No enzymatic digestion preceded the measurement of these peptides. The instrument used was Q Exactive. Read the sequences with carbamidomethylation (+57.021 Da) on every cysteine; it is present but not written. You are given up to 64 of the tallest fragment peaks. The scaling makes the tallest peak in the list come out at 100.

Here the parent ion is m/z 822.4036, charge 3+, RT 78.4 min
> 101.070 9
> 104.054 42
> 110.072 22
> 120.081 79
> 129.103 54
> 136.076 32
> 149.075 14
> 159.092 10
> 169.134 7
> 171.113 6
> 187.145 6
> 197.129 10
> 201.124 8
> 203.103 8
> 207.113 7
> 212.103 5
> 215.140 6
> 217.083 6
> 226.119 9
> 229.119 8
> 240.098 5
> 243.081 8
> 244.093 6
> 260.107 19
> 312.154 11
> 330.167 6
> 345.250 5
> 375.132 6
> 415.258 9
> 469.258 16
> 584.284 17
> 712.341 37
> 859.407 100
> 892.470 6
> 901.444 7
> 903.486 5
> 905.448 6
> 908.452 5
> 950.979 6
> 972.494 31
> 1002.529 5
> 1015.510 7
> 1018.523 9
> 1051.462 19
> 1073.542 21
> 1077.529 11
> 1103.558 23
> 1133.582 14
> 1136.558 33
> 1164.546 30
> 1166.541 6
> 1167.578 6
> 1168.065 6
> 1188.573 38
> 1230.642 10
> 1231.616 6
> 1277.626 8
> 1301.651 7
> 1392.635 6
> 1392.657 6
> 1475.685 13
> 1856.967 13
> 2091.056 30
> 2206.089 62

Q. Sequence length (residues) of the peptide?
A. 21 amino acid residues.

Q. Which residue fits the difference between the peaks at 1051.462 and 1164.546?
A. Taking the difference yields 113.084, in agreement with leucine or isoleucine (L/I), residue mass 113.084.

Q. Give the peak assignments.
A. 469.26 [y3 +RFF], 584.28 [y4 +D], 712.34 [y5 +Q], 859.41 [y6 +F], 972.49 [y7 +L], 1073.54 [y8 +T], 1188.57 [y9 +D], 1301.65 [y10 +I], 1856.97 [y16], 1002.53 [y17^2 +F], 2091.06 [y18 +S], 2206.09 [y19 +D], 1103.56 [y19^2], 1167.58 [y20^2 +Q], 260.11 [b2 +MQ], 375.13 [b3 +D], 1051.46 [b10], 1164.55 [b11 +I], 1277.63 [b12 +I], 1392.66 [b13 +D], 243.08 [b2-NH3], 1475.69 [b14-H2O], 1136.56 [a11], 171.11 [int GI], 187.15 [int TL-CO], 197.13 [int TL-H2O], 201.12 [int ID-CO], 215.14 [int TL], 217.08 [int DT], 229.12 [int ID], 244.09 [int QD], 312.15 [int IDT-H2O], 330.17 [int IDT], 101.07 [Imm-Q], 104.05 [Imm-M], 120.08 [Imm-F]

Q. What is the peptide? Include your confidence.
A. MQDSFARASGIIDTLFQDRFF
Posterior probability: 0.99

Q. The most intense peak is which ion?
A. The ion observed at m/z 859.407 is y6. It represents the last 6 residues (FQDRFF), charge 1+.